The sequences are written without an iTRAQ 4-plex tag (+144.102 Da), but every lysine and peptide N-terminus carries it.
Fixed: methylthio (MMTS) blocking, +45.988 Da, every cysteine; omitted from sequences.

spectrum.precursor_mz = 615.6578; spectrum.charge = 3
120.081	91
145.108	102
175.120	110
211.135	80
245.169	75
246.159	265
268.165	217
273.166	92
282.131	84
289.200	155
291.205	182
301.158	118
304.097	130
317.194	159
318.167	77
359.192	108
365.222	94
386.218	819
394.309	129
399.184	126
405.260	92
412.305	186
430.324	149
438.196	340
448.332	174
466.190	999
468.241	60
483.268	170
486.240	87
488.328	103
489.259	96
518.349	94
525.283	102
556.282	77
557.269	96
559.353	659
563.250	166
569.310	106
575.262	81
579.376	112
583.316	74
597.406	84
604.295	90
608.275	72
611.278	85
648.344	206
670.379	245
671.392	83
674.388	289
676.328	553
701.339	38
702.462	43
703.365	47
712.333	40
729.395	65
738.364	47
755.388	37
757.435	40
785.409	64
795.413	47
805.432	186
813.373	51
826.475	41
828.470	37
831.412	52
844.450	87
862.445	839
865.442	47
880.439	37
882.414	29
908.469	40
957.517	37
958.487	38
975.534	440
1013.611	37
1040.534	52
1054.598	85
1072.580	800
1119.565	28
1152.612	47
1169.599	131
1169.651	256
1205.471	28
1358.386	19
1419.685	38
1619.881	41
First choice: TACPLPPLGMDALSLR
Confidence in the match: 99%
Modified residues: only the fixed ones
Molecular formula: C77[13C]3H137N20[15N]O22S3
Monoisotopic mass: 1843.9480 Da
Precursor error: +1.9 ppm
Matched intensity: 54%
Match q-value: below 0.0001
Residues the ladder does not order: L13-L15
Identified fragments:
175.120 y1
246.159 b1
268.165 internal PLG
289.200 a2
304.097 internal GMD
317.194 b2
365.222 internal PPLG
438.196 a3
466.190 b3
488.328 y4
559.353 y5
563.250 b4
674.388 y6
676.328 b5
805.432 y7
844.450 y8-H2O
862.445 y8
957.517 y9-H2O
958.487 y9-NH3
975.534 y9
1040.534 b9
1072.580 y10
1152.612 y11-NH3
1169.651 y11

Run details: Sample source (organism): Acidithiobacillus ferrooxidans ATCC 53993. Recorded for this sample: strain: ATCC 53993; material: cells; itraq mix: control (114), adapted to 100 mM CdSO4 (115), 60 min shock in 75 mM CdSO4 (116). Digestion was done with trypsin. Which instrument? TripleTOF 5600.